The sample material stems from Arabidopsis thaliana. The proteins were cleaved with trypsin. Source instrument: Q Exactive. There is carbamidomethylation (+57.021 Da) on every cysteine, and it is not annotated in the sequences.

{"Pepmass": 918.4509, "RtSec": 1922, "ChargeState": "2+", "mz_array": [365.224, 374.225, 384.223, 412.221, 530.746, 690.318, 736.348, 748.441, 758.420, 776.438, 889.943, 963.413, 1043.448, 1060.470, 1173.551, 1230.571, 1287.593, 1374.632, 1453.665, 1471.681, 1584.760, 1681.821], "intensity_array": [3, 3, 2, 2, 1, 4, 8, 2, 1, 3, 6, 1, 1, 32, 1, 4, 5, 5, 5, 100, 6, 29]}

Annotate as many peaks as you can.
[(690.32, "y6"), (963.41, "y9"), (1060.47, "y10"), (530.75, "y10++"), (1173.55, "y11"), (1230.57, "y12"), (1287.59, "y13"), (1374.63, "y14"), (1471.68, "y15"), (736.35, "y15++"), (1584.76, "y16"), (1681.82, "y17"), (889.94, "y18++"), (365.22, "b4"), (776.44, "b9"), (1043.45, "y10-NH3"), (1453.67, "y15-H2O"), (758.42, "b9-H2O"), (748.44, "a9"), (412.22, "int. PSGGL")]

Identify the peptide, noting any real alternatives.
GPPLPSGGLPGTDNSDQAR (confidence 99%)